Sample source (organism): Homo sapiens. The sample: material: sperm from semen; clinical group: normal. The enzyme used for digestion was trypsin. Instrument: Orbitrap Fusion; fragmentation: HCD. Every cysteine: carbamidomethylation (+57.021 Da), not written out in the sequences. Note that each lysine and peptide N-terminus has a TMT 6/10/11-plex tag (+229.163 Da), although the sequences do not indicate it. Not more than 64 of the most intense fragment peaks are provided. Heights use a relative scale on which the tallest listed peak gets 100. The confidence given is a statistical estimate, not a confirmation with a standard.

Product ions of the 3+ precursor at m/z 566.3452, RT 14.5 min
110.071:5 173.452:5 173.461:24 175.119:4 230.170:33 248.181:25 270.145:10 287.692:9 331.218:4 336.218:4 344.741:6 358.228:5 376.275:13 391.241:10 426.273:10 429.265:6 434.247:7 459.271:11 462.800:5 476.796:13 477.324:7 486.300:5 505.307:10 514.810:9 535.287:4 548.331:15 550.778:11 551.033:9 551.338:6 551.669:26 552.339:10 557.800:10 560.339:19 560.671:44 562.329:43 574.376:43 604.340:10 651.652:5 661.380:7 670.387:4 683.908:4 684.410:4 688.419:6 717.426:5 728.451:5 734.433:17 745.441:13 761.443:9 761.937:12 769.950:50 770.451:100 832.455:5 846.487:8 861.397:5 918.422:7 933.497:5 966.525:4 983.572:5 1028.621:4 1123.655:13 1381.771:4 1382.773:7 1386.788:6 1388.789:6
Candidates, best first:
#1 TKYTGNPTK, probability 99%
PTMs: only the fixed ones
Molecular formula: C68[13C]12H132N15[15N]3O21
Theoretical neutral mass: 1696.0128 Da
Share of listed intensity explained: 38%
Cleavages seen: 8 of 8
Protein match: Prenylcysteine oxidase 1 (PCYOX1, Q9UHG3)
What each peak is: y1 at 376.275; y2 at 477.324; y3 at 574.376; y3++ at 287.692; y4 at 688.419; y5 at 745.441; y6 at 846.487; y8++ at 683.908; b1 at 331.218; b2++ at 344.741; b3++ at 426.273; b4++ at 476.796; b5++ at 505.307; b6 at 1123.655; b6++ at 562.329; b8++ at 661.380; precursor-H2O+++ at 560.339; precursor-NH3+++ at 560.671; intact tag at 230.170; y8++ 13C at 684.410